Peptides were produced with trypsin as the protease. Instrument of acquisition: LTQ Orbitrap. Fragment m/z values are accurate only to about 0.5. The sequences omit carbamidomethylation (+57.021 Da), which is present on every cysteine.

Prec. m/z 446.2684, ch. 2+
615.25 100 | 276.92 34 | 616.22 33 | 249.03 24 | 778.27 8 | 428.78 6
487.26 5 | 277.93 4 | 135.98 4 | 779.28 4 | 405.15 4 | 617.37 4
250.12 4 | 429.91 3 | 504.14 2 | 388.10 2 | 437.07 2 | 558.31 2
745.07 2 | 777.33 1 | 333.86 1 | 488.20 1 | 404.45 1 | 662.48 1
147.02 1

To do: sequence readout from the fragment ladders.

Precursor: m/z 446.2684; charge: 2+; neutral mass: 890.522 Da.

Take water plus a proton (19.018) as the start and read the y series from the C-terminus:
y1 147.02: +128.00 = K/Q
y? 388.10: +241.08 = a gap consistent with K/Q + L/I
y? 487.26: +99.16 = V
y? 558.31: +71.05 = A
y? 615.25: +56.94 = G
y? 778.27: +163.02 = Y
MH+ - last y ion: 113.26 = L/I

In the b series, reading runs from the N-terminus and begins at a proton (1.007):
b2 276.92: +275.91 = a gap consistent with E + F, or E + M(+15.99), or L/I + Y
b? 405.15: +128.23 = a gap consistent with K/Q, or A + G
b? 504.14: +98.99 = V

These steps get as far as LYGAV{241.08}(K/Q), leaving the gaps open. Any L could be I.

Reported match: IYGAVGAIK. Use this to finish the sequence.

241.08 Da is GAI, whose residues add up to 241.143.
Total: 890.523 Da calculated, 890.522 Da from the precursor.

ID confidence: 0.99
Explained peaks: 615.25 -> y7, 276.92 -> b2, 616.22 -> y7+i, 249.03 -> a2, 778.27 -> y8, 487.26 -> y5, 135.98 -> Y immonium, 779.28 -> y8+i, 405.15 -> b4, 504.14 -> b5, 388.10 -> y4, 437.07 -> parent-H2O^2, 558.31 -> y6, 488.20 -> y5+i, 147.02 -> y1